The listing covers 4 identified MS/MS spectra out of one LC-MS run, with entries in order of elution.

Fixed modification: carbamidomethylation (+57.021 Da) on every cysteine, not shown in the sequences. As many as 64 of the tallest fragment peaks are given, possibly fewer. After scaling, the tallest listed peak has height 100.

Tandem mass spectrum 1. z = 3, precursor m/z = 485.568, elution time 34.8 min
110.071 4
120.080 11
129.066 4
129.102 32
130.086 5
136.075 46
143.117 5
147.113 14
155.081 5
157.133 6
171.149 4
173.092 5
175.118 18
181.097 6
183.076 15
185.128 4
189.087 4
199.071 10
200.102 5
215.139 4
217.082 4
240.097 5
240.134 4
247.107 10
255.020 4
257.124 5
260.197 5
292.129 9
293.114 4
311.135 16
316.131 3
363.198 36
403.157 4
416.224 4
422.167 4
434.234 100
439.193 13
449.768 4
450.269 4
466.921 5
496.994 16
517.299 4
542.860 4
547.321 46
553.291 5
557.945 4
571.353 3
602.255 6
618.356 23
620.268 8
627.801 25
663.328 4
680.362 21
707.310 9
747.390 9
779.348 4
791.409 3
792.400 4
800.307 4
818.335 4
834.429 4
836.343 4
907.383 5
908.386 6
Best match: EAQQYSEALASTR at M+1
How sure: 90%
Mods: none; Protein's organism: Homo sapiens
Ion assignments: y(4) 434.234 | y(5) 547.321 | imm Y 136.075 | y(3) 363.198 | y(6) 618.356 | y(1) 175.118 | b(3)-18 311.135 | b(2)-18 183.076 | b(4)-18 439.193 | internal SE-18 199.071 | internal QY 292.129 | b(6) 707.310 | y(7) 747.390 | b(5) 620.268 | b(8) M+1 908.386 | internal AL-28 157.133 | b(5)-18 602.255 | internal AQ 200.102 | a(2) 173.092 | internal QQ 257.124 | b(8) 907.383 | y(4)-18 416.224 | b(7) 836.343 | b(7)-18 818.335 | internal ST 189.087 | y(8) 834.429 | internal SE 217.082 | internal AL 185.128

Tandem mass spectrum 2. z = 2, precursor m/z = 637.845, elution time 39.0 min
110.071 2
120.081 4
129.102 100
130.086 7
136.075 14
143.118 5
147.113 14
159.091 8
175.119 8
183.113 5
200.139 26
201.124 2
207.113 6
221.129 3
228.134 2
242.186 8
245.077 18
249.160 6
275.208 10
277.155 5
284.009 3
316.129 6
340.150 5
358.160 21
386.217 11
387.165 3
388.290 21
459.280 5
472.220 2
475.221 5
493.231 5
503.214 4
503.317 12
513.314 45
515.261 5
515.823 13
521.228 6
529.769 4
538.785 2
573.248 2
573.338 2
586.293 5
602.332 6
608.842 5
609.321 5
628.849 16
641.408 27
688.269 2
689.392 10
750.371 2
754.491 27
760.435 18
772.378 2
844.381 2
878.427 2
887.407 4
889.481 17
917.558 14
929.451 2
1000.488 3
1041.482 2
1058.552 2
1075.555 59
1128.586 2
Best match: AKWEAWN(+0.98)LKK
How sure: 99%
Mods: deamidation on N7; Protein's organism: Homo sapiens
Ion assignments: y(1)-18 129.102 | y(8) 1075.555 | b(2) 200.139 | y(3) 388.290 | y(6) 760.435 | y(7) 889.481 | p-18^2+ 628.849 | y(1) 147.113 | y(4) 503.317 | b(3) 386.217 | y(5) 689.392 | y(2) 275.208 | imm W 159.091 | y(1)-17 130.086 | y(9)^2+ 602.332 | b(2)-17 183.113 | b(5) 586.293 | b(4) 515.261 | b(7) 887.407 | y(8)-17^2+ 529.769 | internal WEA 387.165 | b(8) 1000.488 | b(6) 772.378 | b(9) 1128.586 | internal WEAW 573.248

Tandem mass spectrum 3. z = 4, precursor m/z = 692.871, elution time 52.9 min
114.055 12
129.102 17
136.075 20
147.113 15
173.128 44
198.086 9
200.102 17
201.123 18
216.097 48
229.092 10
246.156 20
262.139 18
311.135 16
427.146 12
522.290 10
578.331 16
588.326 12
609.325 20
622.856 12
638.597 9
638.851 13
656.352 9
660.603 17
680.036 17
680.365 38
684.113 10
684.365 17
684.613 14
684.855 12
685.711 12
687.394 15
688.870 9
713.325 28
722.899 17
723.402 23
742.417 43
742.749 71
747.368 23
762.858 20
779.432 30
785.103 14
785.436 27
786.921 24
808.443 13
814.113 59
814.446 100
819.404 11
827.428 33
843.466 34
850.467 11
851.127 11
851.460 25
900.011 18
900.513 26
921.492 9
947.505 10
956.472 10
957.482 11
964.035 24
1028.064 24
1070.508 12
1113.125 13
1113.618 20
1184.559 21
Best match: (+42.01)-ASQSQGIQQLLQAEKRAAEKVSEAR
How sure: 99%
Mods: acetylation on the N-terminus; Protein's organism: Homo sapiens
Ion assignments: y(22)^3+ M+1 814.446 | y(20)^3+ M+1 742.749 | y(22)^3+ 814.113 | y(20)^3+ 742.417 | y(15)^2+ 843.466 | y(21)^3+ M+1 785.436 | y(16)^2+ M+1 900.513 | y(18)^2+ 1028.064 | y(14)^2+ 786.921 | y(17)^2+ 964.035 | y(19)^3+ 723.402 | y(2) 246.156 | y(20)^2+ M+1 1113.618 | y(16)^2+ 900.011 | y(13)^2+ 722.899 | b(3)-18 311.135 | y(21)^3+ 785.103 | y(20)^2+ 1113.125 | y(11)^2+ 622.856 | y(18)^3+ 685.711 | b(1) 114.055

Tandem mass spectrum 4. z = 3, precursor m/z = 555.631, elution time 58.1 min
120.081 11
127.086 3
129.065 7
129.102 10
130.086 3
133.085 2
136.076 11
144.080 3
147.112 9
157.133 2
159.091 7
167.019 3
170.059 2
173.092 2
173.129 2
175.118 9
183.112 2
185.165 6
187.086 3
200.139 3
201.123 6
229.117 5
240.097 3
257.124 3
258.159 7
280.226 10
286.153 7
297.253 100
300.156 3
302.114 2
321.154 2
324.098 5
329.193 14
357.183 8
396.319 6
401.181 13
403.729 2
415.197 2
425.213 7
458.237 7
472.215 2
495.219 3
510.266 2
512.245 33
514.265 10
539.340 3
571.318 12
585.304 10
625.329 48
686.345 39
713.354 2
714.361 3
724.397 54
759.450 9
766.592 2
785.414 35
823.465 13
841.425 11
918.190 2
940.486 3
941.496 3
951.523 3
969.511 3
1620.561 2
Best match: VWDLAQQVVLSSYR at M+1
How sure: 90%
Mods: none; Protein's organism: Homo sapiens
Ion assignments: y(6) 724.397 | y(5) 625.329 | y(4) 512.245 | y(7) 823.465 | b(3) 401.181 | b(7) 841.425 | imm Y 136.076 | b(5) 585.304 | b(4) 514.265 | y(1) 175.118 | y(3) 425.213 | a(2) 258.159 | b(2) 286.153 | imm W 159.091 | internal LS 201.123 | internal DL 229.117 | b(8) M+1 941.496 | y(8) 951.523 | internal QQ 257.124 | internal DLA 300.156 | y(4)-17 495.219 | b(8) 940.486 | b(6) M+1 714.361 | b(6) 713.354 | internal WD 302.114 | internal LS-18 183.112 | internal LS-28 173.129 | internal WDL 415.197 | y(2)-17 321.154

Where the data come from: The sample is from Homo sapiens. Protease for the digest: trypsin. Precursor fragmentation: HCD.